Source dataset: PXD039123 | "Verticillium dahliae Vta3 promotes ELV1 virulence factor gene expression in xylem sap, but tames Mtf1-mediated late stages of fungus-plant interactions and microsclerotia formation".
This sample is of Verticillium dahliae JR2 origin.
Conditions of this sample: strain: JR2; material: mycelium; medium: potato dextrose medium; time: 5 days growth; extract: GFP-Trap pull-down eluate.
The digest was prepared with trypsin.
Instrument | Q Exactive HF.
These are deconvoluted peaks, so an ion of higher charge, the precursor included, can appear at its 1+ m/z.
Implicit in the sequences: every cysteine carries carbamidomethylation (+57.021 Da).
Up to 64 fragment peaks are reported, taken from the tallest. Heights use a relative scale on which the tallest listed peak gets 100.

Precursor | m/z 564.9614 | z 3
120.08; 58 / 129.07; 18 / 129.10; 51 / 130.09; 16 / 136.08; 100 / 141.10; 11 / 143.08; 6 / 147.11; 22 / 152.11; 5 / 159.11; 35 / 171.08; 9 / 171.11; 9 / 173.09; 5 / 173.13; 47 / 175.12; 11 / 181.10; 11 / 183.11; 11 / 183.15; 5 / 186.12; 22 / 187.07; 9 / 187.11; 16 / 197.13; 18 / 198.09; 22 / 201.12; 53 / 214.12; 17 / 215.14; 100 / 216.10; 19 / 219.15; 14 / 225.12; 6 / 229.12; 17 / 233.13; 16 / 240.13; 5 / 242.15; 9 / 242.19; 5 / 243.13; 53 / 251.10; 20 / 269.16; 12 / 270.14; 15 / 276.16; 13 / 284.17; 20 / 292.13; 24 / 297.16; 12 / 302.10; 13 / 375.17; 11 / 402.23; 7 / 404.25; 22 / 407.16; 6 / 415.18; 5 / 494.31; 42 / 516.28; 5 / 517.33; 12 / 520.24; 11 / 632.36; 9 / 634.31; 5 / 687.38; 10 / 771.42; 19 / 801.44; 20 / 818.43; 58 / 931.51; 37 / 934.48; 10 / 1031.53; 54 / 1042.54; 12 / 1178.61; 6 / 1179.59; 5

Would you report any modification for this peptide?
Nope.

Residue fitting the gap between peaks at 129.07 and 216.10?
The observed gap, 87.03, agrees with the residue mass of serine (S), 87.03.

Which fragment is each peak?
F immonium: 120.08
b2: 129.07
y1-H2O: 129.10
y1-NH3: 130.09
Y immonium: 136.08
y1: 147.11
b3-H2O: 198.09
b3: 216.10
y2: 284.17
b4-H2O: 297.16
internal PYN: 375.17
y4: 494.31
y8(2+): 516.28
y6: 771.42
y14(2+): 818.43
y7: 934.48
y8: 1031.53
y9: 1178.61

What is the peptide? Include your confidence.
- GASVTVFPYNYPIHK, probability 99%
Likely co-fragmented peptide: LELDYQLGEDIKEK [z=3] - b2 243.13, y2 276.16, y3 404.25, y4 517.33, y5 632.36, b5 634.31, y8 931.51